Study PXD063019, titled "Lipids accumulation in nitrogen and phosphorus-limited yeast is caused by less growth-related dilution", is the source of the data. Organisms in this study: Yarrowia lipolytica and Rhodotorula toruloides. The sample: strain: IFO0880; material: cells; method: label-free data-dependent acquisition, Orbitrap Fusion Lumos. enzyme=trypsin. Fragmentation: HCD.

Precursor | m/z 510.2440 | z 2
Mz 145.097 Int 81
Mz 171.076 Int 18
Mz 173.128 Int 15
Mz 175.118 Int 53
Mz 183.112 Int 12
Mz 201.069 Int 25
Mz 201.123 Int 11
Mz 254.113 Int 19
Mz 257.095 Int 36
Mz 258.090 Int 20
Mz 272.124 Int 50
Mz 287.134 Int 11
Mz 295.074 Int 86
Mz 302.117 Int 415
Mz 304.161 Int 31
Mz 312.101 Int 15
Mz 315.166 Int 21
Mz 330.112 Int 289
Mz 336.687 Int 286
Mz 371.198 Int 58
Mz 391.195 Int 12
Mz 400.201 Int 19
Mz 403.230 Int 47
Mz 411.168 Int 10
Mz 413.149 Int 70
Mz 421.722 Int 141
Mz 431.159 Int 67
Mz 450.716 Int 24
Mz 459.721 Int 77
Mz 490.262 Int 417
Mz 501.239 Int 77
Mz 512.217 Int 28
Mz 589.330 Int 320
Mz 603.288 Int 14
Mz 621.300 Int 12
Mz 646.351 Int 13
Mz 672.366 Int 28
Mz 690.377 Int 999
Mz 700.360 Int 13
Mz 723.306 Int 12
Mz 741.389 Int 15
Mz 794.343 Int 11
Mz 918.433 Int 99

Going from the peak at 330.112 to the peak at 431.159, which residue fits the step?
The gap amounts to 101.047; the matching residue is threonine (T) at residue mass 101.048.

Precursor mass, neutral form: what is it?
1018.473 Da, obtained as 2 × (m/z − 1.00728).

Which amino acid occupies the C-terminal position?
The residue is arginine (R).

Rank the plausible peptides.
TC(nem)TVSVER - firm, 99%

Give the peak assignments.
m/z 175.118: y1
m/z 304.161: y2
m/z 403.230: y3
m/z 490.262: y4
m/z 589.330: y5
m/z 690.377: y6
m/z 918.433: y7
m/z 459.721: y7(2+)
m/z 330.112: b2
m/z 431.159: b3
m/z 287.134: y2-NH3
m/z 672.366: y6-H2O
m/z 336.687: y6-H2O(2+)
m/z 450.716: y7-H2O(2+)
m/z 312.101: b2-H2O
m/z 413.149: b3-H2O
m/z 512.217: b4-H2O
m/z 302.117: a2
m/z 501.239: precursor-H2O(2+)
m/z 173.128: int. TV-CO
m/z 183.112: int. TV-H2O
m/z 201.123: int. TV

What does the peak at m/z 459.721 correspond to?
The m/z 459.721 peak is y7(2+), meaning the last 7 residues (CTVSVER), charge 2+.